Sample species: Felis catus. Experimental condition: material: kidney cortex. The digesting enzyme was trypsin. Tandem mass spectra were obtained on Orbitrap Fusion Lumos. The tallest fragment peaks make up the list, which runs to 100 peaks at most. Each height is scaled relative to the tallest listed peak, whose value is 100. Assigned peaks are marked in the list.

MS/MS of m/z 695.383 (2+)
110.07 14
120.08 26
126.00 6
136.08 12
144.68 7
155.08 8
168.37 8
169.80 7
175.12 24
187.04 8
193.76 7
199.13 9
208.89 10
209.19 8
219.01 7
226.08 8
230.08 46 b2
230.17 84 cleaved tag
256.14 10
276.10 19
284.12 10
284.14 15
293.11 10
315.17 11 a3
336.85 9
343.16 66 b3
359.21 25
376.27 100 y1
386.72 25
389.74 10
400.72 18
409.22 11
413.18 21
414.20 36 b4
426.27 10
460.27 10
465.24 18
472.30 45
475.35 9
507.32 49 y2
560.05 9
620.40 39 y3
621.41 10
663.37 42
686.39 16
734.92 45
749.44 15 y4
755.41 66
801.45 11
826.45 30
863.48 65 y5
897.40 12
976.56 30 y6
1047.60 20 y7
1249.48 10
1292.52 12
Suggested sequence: NDIAINELMK[+229.1629]
P(correct): 0.99
Molecular formula: C57[13C]4H105N14[15N]O19S
Monoisotopic mass: 1388.7536 Da
Bonds covered: 8 of 9
Taxon: Felis catus
Neutral mass: 1388.751 Da